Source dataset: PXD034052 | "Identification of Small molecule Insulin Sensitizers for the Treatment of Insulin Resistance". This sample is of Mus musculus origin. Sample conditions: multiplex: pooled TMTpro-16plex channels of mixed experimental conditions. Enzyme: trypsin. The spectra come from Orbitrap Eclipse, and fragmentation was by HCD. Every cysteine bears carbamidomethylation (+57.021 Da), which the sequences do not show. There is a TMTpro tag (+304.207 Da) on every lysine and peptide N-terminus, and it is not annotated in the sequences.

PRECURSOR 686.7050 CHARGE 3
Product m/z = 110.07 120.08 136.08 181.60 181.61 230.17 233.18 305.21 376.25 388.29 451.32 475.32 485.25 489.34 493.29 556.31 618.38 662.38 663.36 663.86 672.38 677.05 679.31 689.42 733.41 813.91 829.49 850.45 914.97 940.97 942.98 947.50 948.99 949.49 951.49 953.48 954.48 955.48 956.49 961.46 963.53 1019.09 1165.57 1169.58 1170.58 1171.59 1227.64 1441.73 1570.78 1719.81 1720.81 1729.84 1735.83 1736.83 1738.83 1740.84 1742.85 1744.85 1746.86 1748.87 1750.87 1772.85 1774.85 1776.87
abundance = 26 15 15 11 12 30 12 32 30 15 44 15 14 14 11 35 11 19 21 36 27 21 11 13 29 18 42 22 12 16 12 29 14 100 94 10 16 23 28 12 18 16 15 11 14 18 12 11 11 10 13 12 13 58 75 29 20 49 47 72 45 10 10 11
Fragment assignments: none
Shortlist: no reliable match
Observed mass: 2057.093 Da